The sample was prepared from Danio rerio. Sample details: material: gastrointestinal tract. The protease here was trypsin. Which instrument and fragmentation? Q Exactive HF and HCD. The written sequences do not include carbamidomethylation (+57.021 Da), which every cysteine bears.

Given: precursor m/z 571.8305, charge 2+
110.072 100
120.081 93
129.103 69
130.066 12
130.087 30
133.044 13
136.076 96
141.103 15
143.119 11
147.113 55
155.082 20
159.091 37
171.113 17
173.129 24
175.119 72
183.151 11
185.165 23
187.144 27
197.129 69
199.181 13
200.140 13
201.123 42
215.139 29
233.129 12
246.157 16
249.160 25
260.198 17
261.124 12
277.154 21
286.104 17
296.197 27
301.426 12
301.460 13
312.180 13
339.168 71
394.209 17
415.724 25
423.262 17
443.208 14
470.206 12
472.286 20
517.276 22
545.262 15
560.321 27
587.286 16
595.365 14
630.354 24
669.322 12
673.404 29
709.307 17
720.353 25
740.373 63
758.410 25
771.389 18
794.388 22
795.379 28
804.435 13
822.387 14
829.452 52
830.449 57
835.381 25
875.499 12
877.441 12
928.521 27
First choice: LTVAQIINDR (high, 99%)
Formula: C49H87N15O16; Calculated mass: 1141.6455 Da; Mass error: +0.8 ppm; Explained intensity: 21%; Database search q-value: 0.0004; From protein: Unhealthy ribosome biogenesis protein 2 homolog (urb2, B0V0U5); Position in protein: 97-106; Species: Danio rerio; Neutral mass: 1141.646 Da
Peak identities: 175.12 is y1, 187.14 is a2, 197.13 is b2-H2O, 215.14 is b2, 296.20 is b3-H2O, 517.28 is y4, 630.35 is y5, 758.41 is y6, 829.45 is y7, 928.52 is y8